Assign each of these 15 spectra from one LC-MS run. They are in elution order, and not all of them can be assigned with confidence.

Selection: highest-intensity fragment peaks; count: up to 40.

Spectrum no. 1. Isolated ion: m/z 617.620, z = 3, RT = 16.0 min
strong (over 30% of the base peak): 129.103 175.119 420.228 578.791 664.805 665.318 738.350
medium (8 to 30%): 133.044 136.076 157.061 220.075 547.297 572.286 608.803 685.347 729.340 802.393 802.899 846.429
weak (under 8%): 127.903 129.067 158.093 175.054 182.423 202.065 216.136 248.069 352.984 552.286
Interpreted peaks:
175.12: y1 +R
420.23: y6^2
578.79: y9^2 +TTD
664.81: y11^2 +GD
738.35: y12^2 +F
802.39: y13^2 +K
248.07: b2 +C(cam)S
158.09: y1-NH3
572.29: y4-NH3
729.34: y12-H2O^2
133.04: a1
220.08: a2
216.14: int(SK)
802.90: y13^2 iso1
Matches: {"C(cam)SKFGDTTDHIERER": "probable"}
PTMs: carbamidomethylation on C1; Theoretical neutral mass: 1849.8377 Da

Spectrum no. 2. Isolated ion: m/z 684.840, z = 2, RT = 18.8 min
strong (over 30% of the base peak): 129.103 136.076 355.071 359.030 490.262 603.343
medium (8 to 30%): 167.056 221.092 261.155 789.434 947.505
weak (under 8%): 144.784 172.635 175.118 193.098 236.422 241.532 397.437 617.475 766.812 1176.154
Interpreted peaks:
261.16: y2 +NK
490.26: y4 +TQ
603.34: y5 +I
789.43: y7 +SV
947.51: y9 +GT
221.09: b2 +YG
129.10: y1-H2O
193.10: a2
136.08: immonium Y
Matches: {"YGGGSGTSVITQNK": "probable"}
PTMs: none; Theoretical neutral mass: 1367.6681 Da

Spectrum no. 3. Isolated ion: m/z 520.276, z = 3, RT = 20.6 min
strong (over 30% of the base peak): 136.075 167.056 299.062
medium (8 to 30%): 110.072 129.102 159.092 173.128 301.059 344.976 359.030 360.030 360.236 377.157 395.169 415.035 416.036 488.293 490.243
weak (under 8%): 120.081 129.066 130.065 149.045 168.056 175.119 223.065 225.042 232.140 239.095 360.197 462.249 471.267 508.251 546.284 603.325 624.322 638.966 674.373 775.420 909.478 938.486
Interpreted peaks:
360.24: y3 +GRK
488.29: y4 +Q
674.37: y5 +W
775.42: y6 +T
938.49: y7 +Y
395.17: b3 +EQH
508.25: b4 +I
129.10: y1-H2O
471.27: y4-NH3
377.16: b3-H2O
490.24: b4-H2O
603.33: b5-H2O
110.07: immonium H
136.08: immonium Y
159.09: immonium W
Matches: {"EQHIIYTWQGRK": "secure"}
PTMs: none; Theoretical neutral mass: 1557.8052 Da

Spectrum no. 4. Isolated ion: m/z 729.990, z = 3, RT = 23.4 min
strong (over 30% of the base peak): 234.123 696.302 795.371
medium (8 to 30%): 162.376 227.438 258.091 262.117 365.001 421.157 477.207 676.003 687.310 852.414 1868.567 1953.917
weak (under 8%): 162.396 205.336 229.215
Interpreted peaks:
696.30: y5
795.37: y6 +V
262.12: b2 +NF
852.41: b7-NH3
234.12: a2
258.09: int(PC(cam))
421.16: int(PC(cam)Y)
Matches: {"NFIHKDNSNYC(cam)VPC(cam)YEK": "uncertain"}

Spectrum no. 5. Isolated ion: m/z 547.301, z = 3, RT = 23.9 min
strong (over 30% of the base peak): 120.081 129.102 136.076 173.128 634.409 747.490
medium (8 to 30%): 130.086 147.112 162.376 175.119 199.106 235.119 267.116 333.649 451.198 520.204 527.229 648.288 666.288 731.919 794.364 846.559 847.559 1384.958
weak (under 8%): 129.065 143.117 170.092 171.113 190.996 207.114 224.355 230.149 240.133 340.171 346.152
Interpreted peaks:
147.11: y1 +K
634.41: y5
747.49: y6 +I
846.56: y7 +V
235.12: b2 +HP
451.20: b4 +ES
666.29: b6 +SQ
333.65: b6^2
129.10: y1-H2O
130.09: y1-NH3
346.15: b3-H2O
120.08: immonium F
Matches: {"HPESSQQVILRFAK": "secure"}
PTMs: none; Theoretical neutral mass: 1638.8842 Da

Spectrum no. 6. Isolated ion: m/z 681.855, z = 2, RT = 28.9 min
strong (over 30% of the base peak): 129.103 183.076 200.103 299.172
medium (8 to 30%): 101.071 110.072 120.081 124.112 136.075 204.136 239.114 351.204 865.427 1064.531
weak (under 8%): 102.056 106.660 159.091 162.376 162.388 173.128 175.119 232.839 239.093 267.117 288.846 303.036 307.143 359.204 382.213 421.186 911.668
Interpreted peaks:
204.14: y2 +GK
351.20: y3 +F
865.43: y9
1064.53: y11 +AQ
200.10: b2 +AQ
299.17: b3 +V
129.10: y1-H2O
183.08: b2-NH3
101.07: immonium Q
120.08: immonium F
Matches: {"AQVAQAGGDTIFGK": "probable"}
PTMs: none; Theoretical neutral mass: 1361.6939 Da

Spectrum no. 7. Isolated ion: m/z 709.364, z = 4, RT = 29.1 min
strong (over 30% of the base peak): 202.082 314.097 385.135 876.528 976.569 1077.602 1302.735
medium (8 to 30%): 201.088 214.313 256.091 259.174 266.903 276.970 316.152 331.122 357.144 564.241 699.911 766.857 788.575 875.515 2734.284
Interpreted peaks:
875.52: y8
976.57: y9 +T
1077.60: y10 +T
1302.74: y12 +PQ
202.08: b2 +SN
331.12: b3 +E
766.86: b15^2
314.10: b3-NH3
385.14: b4-NH3
201.09: int(EA)
316.15: int(LDS)
Matches: {"SNEALDSAETADLKSPQTTTSVEALKK": "uncertain"}

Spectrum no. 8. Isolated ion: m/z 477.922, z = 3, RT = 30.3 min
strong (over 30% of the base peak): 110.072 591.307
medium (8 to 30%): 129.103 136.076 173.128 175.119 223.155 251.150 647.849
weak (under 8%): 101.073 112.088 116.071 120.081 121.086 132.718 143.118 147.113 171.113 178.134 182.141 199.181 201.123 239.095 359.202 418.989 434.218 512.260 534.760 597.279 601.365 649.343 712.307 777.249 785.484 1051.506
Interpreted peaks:
175.12: y1 +R
434.22: y3 +MQ
597.28: y4 +Y
712.31: y5 +D
534.76: y8^2 +SLR
591.31: y9^2 +L
647.85: y10^2 +L
251.15: b2 +HL
1051.51: y8-NH3
223.16: a2
173.13: int(LS-CO)
201.12: int(LS)
110.07: immonium H
112.09: immonium R-NH3
136.08: immonium Y
Matches: {"HLLSLRDYMQR": "secure"}
PTMs: none; Theoretical neutral mass: 1430.7453 Da

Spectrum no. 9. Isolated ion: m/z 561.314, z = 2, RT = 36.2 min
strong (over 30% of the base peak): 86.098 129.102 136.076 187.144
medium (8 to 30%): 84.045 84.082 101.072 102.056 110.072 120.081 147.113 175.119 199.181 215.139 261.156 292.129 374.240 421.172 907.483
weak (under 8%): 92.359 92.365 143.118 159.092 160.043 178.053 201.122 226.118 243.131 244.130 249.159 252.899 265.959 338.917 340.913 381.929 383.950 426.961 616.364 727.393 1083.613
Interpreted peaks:
147.11: y1 +K
261.16: y2 +N
374.24: y3 +L
616.36: y5 +EI
907.48: y7 +YQ
215.14: b2 +TL
129.10: y1-H2O
244.13: y2-NH3
727.39: y6-NH3
187.14: a2
292.13: int(YQ)
421.17: int(YQE)
84.05: immonium E-H2O
84.08: immonium K-NH3
86.10: immonium L/I
101.07: immonium Q
102.06: immonium E
136.08: immonium Y
Matches: {"TLYQEILNK": "secure"}
PTMs: none; Theoretical neutral mass: 1120.6128 Da

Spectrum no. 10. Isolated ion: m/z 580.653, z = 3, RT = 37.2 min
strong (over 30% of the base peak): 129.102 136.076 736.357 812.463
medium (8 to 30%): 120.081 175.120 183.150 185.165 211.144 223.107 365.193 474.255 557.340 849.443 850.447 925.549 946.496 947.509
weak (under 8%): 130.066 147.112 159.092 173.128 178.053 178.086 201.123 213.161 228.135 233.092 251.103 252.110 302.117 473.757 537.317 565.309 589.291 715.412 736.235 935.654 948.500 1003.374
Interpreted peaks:
175.12: y1 +R
557.34: y5
715.41: y7 +SA
812.46: y8 +P
925.55: y9 +I
251.10: b2 +YS
233.09: b2-H2O
223.11: a2
365.19: int(LNH)
136.08: immonium Y
Matches: {"YSSILNHIPSAPVSVR": "probable"}
PTMs: none; Theoretical neutral mass: 1738.9366 Da

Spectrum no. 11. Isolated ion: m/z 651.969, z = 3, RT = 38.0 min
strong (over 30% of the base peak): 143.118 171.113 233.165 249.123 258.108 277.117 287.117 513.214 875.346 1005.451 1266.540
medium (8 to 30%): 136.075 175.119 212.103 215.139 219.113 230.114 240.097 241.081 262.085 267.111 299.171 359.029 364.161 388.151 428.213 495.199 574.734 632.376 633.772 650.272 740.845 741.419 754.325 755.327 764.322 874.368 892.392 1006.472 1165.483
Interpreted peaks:
287.12: y2 +HM
513.21: y4 +PE
650.27: y5 +H
764.32: y6 +N
1005.45: y8 +LQ
1165.48: y9 +C(cam)
1266.54: y10 +T
633.77: y10^2
892.39: y14^2
171.11: b2 +AV
299.17: b3 +Q
428.21: b4 +E
495.20: y4-H2O
874.37: y7-H2O
875.35: y7-NH3
574.73: y9-NH3^2
755.33: y12-NH3^2
143.12: a2
215.14: int(IT)
230.11: int(QE-CO)
240.10: int(QE-H2O)
249.12: int(EF-CO)
258.11: int(QE)
262.09: int(TC(cam))
277.12: int(EF)
364.16: int(HPE)
Matches: {"AVQEFITC(cam)LQNHPEHM": "secure"}
PTMs: carbamidomethylation on C8; Theoretical neutral mass: 1952.8873 Da

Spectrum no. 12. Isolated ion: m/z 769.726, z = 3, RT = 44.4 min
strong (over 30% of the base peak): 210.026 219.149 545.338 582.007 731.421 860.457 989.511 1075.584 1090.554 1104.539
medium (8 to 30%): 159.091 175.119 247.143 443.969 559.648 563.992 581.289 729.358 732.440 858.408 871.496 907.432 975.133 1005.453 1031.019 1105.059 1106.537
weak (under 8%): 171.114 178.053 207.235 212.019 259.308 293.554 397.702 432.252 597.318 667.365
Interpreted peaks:
432.25: y3 +REK
545.34: y4 +L
731.42: y5 +W
1090.55: y8 +TEE
1031.02: y16^2
247.14: b2 +VF
860.46: b7
989.51: b8 +E
1104.54: b9 +D
219.15: a2
159.09: immonium W
Matches: {"VFEIRNTEDLTEEWLREK": "probable"}
PTMs: none; Theoretical neutral mass: 2306.1543 Da

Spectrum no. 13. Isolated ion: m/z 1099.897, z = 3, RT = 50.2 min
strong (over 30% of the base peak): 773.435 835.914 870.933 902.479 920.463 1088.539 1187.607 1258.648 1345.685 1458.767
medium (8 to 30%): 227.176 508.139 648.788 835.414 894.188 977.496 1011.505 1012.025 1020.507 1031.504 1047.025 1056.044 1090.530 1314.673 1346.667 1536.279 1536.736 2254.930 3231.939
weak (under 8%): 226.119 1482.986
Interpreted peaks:
773.44: y7
902.48: y8 +E
1088.54: y10 +GE
1187.61: y11 +V
1258.65: y12 +A
1345.69: y13 +S
1458.77: y14 +L
1536.28: y29^2
227.18: b2 +II
835.41: b15^2
870.93: b16^2 +A
920.46: b17^2 +V
1056.04: b20^2 +LSA
1012.03: b19-NH3^2
1047.03: b20-H2O^2
835.91: b15^2 iso1
Matches: {"IITVEDHYREGGLGEAVLSAVGEEPGIMVTR": "probable"}
PTMs: none; Theoretical neutral mass: 3296.6711 Da

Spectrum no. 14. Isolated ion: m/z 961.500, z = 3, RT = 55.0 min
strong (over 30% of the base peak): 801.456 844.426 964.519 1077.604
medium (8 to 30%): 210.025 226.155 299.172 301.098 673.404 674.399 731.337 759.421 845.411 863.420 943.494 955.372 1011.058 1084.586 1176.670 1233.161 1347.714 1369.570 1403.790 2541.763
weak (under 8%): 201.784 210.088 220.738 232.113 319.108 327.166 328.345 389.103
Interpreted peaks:
673.40: y6
801.46: y7 +Q
964.52: y8 +Y
1077.60: y9 +L
1176.67: y10 +V
1403.79: y13 +GGL
1233.16: y22^2
319.11: b3 +ASC(cam)
301.10: b3-H2O
731.34: b13-H2O^2
226.16: int(PK)
299.17: int(GQL)
Matches: {"ASC(cam)VFGQLPKFEDGGLVLYQSNAILR": "probable"}
PTMs: carbamidomethylation on C3; Theoretical neutral mass: 2881.4796 Da

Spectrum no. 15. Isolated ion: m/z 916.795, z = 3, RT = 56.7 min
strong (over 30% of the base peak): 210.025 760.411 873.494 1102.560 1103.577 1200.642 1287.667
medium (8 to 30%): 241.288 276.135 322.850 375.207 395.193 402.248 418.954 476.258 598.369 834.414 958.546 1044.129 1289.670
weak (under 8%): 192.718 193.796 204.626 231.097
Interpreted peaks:
402.25: y3 +LNR
760.41: y6 +MNI
873.49: y7 +L
1103.58: y9 +TE
1200.64: y10 +P
1287.67: y11 +S
1102.56: b10
231.10: int(TE)
276.14: int(FQ)
Matches: {"KVFQQLAGDDMEVSPTELMNILNR": "probable"}
PTMs: none; Theoretical neutral mass: 2747.3622 Da

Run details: The sample under study is from Salmo salar. Sample details: material: skin mucus; time: 7 weeks of feeding. Proteolysis was carried out with trypsin. Tandem mass spectra were obtained on Q Exactive by means of HCD fragmentation.